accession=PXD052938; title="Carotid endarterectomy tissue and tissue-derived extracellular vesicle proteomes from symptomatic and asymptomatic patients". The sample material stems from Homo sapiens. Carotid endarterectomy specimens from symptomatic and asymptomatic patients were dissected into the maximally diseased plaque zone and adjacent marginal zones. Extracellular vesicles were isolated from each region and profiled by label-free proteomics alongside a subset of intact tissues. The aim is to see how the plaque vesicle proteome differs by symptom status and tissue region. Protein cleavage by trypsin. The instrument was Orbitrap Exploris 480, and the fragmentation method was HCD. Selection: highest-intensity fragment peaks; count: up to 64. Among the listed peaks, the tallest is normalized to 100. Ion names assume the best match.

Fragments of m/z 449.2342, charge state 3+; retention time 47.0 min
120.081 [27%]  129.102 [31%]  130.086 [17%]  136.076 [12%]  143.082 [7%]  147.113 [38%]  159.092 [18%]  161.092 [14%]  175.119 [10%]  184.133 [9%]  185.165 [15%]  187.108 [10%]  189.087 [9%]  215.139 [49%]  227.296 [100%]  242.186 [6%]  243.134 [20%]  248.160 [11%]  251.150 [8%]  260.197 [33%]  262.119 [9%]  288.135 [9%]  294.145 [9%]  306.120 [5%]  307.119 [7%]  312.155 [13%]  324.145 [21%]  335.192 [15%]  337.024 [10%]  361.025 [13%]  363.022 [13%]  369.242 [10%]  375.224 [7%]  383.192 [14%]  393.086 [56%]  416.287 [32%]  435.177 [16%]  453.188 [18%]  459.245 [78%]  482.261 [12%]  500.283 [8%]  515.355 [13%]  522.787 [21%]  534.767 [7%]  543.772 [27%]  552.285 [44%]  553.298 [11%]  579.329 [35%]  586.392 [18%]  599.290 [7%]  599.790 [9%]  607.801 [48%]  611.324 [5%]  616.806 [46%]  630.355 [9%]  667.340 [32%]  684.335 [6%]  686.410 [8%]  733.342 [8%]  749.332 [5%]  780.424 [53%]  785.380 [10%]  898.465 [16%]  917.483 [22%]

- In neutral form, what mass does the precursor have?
  1344.681 Da, found by subtracting 1.00728 from the m/z and multiplying the difference by 3.

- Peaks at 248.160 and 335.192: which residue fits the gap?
  The distance between the peaks is 87.032, which fits the residue mass of serine (S), 87.032.

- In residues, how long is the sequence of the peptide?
  11 amino acid residues.

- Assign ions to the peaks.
  147.113 is y1 +K, 248.160 is y2 +T, 335.192 is y3 +S, 482.261 is y4 +F, 553.298 is y5 +A, 667.340 is y6 +N, 780.424 is y7 +L, 917.483 is y8 +H, 459.245 is y8(2+), 552.285 is y9(2+) +W, 616.806 is y10(2+) +E, 243.134 is b2 +IE, 129.102 is y1-H2O, 130.086 is y1-NH3, 543.772 is y9-NH3(2+), 607.801 is y10-H2O(2+), 215.139 is a2, 161.092 is internal ST-CO, 189.087 is internal ST, 251.150 is internal HL, 324.145 is internal WH, 435.177 is internal EWH-H2O, 453.188 is internal EWH, 120.081 is imm. F

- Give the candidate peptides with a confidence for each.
  IEWHLNAFSTK
ID confidence: almost certain, 99%

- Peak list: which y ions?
  y1, y2, y3, y4, y5, y6, y7, y8, y9 and y10.

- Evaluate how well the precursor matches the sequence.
  The m/z calculates to 449.2348, so the error is -1.4 ppm.

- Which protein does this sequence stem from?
  Collagen alpha-1(XIV) chain (COL14A1, Q05707), residues 208 to 218.

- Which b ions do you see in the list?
  b2.